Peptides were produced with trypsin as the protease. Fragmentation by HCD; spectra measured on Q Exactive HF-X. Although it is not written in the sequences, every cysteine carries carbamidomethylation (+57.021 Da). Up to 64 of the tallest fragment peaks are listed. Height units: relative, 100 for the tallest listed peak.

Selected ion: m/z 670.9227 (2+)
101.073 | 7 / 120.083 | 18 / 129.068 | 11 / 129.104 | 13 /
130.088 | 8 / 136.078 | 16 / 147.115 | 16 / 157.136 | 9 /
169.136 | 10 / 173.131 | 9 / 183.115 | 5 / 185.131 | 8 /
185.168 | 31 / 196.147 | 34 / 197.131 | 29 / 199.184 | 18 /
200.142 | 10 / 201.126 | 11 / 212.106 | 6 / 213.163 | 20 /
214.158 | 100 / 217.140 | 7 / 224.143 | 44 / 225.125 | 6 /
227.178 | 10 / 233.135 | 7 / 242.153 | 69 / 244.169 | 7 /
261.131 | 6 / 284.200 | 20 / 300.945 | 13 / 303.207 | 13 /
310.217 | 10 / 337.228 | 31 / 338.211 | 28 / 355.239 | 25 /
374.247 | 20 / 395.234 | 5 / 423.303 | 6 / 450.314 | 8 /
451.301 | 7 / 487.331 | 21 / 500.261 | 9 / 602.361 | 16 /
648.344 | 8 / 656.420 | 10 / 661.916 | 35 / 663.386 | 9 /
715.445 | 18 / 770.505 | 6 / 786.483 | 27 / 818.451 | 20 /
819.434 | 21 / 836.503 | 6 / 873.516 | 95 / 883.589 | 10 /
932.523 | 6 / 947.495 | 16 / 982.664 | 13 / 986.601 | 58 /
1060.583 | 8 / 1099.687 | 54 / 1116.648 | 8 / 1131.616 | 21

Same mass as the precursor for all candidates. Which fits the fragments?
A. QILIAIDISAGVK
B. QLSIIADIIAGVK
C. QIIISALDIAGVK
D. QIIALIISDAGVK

The answer is QIIISALDIAGVK, option C.

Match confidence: 99%
Ion assignments:
214.16	a2
873.52	y9
242.15	b2
986.60	y10
1099.69	y11
224.14	b2-H2O
661.92	precursor-H2O++
337.23	b3-H2O
338.21	b3-NH3
786.48	y8
355.24	b3
487.33	y5
374.25	y4
715.45	y7
199.18	int(II-CO)
602.36	y6
147.12	y1
303.21	y3
129.10	y1-H2O
129.07	int(AG)
201.13	int(IS)
227.18	int(II)
157.14	int(AL-CO)
173.13	int(IS-CO)
130.09	y1-NH3
450.31	b4-H2O
185.13	int(AL)
101.07	a1
451.30	b4-NH3
225.13	b2-NH3
836.50	b8-H2O
183.12	int(IS-H2O)